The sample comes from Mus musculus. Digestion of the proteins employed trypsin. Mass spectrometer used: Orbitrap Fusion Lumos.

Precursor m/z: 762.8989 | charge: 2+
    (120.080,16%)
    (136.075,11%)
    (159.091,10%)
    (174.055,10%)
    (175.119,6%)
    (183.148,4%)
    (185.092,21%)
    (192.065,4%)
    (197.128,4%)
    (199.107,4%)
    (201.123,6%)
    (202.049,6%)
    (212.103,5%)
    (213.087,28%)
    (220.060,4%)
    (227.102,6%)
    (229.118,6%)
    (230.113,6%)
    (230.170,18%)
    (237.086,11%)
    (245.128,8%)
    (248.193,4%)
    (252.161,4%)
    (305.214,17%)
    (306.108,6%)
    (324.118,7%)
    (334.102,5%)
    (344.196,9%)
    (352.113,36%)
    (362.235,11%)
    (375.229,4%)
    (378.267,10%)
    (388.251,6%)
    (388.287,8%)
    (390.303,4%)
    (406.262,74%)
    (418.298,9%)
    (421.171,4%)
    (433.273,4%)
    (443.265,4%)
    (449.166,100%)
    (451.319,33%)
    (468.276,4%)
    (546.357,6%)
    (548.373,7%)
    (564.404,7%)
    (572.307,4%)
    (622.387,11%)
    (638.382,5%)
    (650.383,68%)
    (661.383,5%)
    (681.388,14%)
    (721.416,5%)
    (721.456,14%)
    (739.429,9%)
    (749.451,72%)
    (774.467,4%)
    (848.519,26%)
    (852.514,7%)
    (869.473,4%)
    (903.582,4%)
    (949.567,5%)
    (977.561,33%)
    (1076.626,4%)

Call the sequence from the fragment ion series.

Given a precursor m/z of 762.8989 and a charge of 2+, the neutral mass equals 1523.783 Da.

y series, C-terminal residue first, counted from water plus a proton (19.018):
y ion 237.086: +218.068 = a gap (could be A + M(+15.99), or M + S, in either order)
y ion 352.113: +115.027 = D
y ion 449.166: +97.053 = P
Mass difference, last y ion to MH+: 1075.62 = a gap, left open

Take a proton (1.007) as the start and read the b series from the N-terminus:
b1 406.262: +405.255 = T with the terminal +304.21
b3 650.383: +244.121 = a gap (could be F + P, or L/I + M, in either order)
b4 749.451: +99.068 = V
b5 848.519: +99.068 = V
b6 977.561: +129.042 = E
b7 1076.626: +99.065 = V
MH+ less water exceeds the last b ion by 430.15, corresponding to a gap, left open

Reading, N- to C-terminus: [+304.2071]-T{244.121}VVEVPD{218.068} (unresolved stretches are given as masses).

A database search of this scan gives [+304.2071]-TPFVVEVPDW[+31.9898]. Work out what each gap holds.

244.121 = PF (calculated 244.121)
218.068 = W[+31.9898] (calculated 218.069)
Its calculated mass is 1523.783 Da, and the precursor gives 1523.783.

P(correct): 0.90
Assignments: [(120.08, "imm F"), (159.09, "imm W"), (185.09, "internal-PD-CO"), (197.13, "internal-VP"), (201.12, "internal-VE-CO"), (213.09, "internal-PD"), (229.12, "internal-VE"), (237.09, "y1"), (245.13, "internal-PF"), (305.21, "intact tag"), (334.10, "y2-H2O"), (344.20, "internal-PFV"), (352.11, "y2"), (378.27, "a1"), (406.26, "b1"), (443.27, "internal-PFVV"), (449.17, "y3"), (572.31, "internal-PFVVE"), (622.39, "a3"), (650.38, "b3"), (721.46, "a4"), (749.45, "b4"), (848.52, "b5"), (949.57, "a6"), (977.56, "b6"), (1076.63, "b7")]